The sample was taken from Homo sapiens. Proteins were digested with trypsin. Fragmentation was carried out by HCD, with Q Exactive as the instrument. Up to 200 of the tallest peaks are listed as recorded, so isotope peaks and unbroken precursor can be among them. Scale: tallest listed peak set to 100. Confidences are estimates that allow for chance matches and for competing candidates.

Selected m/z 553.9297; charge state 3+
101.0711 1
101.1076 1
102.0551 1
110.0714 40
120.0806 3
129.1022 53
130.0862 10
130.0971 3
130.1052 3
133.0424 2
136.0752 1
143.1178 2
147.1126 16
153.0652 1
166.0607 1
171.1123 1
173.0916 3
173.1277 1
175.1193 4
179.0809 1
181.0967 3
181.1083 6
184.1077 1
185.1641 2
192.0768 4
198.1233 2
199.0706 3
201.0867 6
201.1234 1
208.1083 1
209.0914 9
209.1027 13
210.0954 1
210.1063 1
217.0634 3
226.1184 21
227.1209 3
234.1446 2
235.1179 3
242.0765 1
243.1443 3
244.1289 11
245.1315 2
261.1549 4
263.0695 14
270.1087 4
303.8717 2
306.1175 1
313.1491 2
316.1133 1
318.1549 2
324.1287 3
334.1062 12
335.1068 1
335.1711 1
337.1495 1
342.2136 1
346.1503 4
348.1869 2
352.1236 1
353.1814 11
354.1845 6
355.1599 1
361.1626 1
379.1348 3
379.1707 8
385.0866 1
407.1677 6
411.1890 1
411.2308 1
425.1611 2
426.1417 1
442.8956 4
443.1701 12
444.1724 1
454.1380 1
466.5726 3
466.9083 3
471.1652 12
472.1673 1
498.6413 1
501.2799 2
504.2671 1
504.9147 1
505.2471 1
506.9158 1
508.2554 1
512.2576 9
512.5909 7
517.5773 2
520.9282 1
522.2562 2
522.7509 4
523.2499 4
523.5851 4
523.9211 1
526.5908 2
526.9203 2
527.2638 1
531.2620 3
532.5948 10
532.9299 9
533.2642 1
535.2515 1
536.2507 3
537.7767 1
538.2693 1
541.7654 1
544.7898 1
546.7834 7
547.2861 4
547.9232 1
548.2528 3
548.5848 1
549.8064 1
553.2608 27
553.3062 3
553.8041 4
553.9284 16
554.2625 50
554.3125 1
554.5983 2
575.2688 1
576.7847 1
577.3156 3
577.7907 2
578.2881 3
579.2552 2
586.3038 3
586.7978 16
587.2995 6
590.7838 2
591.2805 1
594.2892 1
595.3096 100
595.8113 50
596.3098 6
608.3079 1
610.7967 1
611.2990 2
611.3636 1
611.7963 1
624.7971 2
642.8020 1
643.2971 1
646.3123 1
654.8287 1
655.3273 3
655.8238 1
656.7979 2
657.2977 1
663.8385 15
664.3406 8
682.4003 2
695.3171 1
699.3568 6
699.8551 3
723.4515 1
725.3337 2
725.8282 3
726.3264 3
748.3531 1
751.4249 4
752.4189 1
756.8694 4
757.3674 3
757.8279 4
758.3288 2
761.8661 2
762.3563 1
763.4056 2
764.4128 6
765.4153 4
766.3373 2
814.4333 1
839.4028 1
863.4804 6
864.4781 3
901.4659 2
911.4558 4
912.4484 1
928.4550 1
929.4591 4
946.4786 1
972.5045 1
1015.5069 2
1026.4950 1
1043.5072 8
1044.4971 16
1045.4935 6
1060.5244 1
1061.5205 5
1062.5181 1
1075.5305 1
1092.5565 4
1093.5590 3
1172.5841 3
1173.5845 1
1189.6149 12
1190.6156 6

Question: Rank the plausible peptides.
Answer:
#1 M(ox)DAHPPRLFAC(cam)SNK (99%)

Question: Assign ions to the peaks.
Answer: 147.1126 (y1); 261.1549 (y2); 348.1869 (y3); 579.2552 (y5); 839.4028 (y7); 1092.5565 (y9); 546.7834 (y9^2+); 1189.6149 (y10); 595.3096 (y10^2+); 663.8385 (y11^2+); 442.8956 (y11^3+); 699.3568 (y12^2+); 466.5726 (y12^3+); 756.8694 (y13^2+); 504.9147 (y13^3+); 263.0695 (b2); 334.1062 (b3); 471.1652 (b4); 411.1890 (b7^2+); 576.7847 (b10^2+); 656.7979 (b11^2+); 129.1022 (y1-H2O); 130.0862 (y1-NH3); 243.1443 (y2-H2O); 244.1289 (y2-NH3); 1075.5305 (y9-NH3); 537.7767 (y9-H2O^2+); 538.2693 (y9-NH3^2+); 1172.5841 (y10-NH3); 586.3038 (y10-H2O^2+); 586.7978 (y10-NH3^2+); 654.8287 (y11-H2O^2+); 655.3273 (y11-NH3^2+); 748.3531 (y13-NH3^2+); 199.0706 (b2-CH4SO); 270.1087 (b3-CH4SO); 407.1677 (b4-CH4SO); 757.3674 (b7-CH4SO); 443.1701 (a4); 532.5948 (parent-CH4SO^3+); 547.9232 (parent-H2O^3+); 548.2528 (parent-NH3^3+); 553.9284 (parent^3+); 181.1083 (int AH-CO); 209.1027 (int AH); 235.1179 (int HP); 324.1287 (int DAH); 611.3636 (int PPRLF); 682.4003 (int PPRLFA); 101.1076 (immonium K); 110.0714 (immonium H); 120.0806 (immonium F); 133.0424 (immonium C(cam)); 130.1052 (y1-H2O 13C); 210.1063 (int AH 13C); 245.1315 (y2-NH3 13C); 335.1068 (b3 13C); 444.1724 (a4 13C); 466.9083 (y12^3+ 13C); 472.1673 (b4 13C); 505.2471 (y13^3+ 13C); 532.9299 (parent-CH4SO^3+ 13C); 533.2642 (parent-CH4SO^3+ 13C2); 547.2861 (y9^2+ 13C); 548.5848 (parent-NH3^3+ 13C); 587.2995 (y10-NH3^2+ 13C); 595.8113 (y10^2+ 13C); 596.3098 (y10^2+ 13C2); 655.8238 (y11-NH3^2+ 13C); 657.2977 (b11^2+ 13C); 664.3406 (y11^2+ 13C); 699.8551 (y12^2+ 13C); 1093.5590 (y9 13C); 1173.5845 (y10-NH3 13C); 1190.6156 (y10 13C)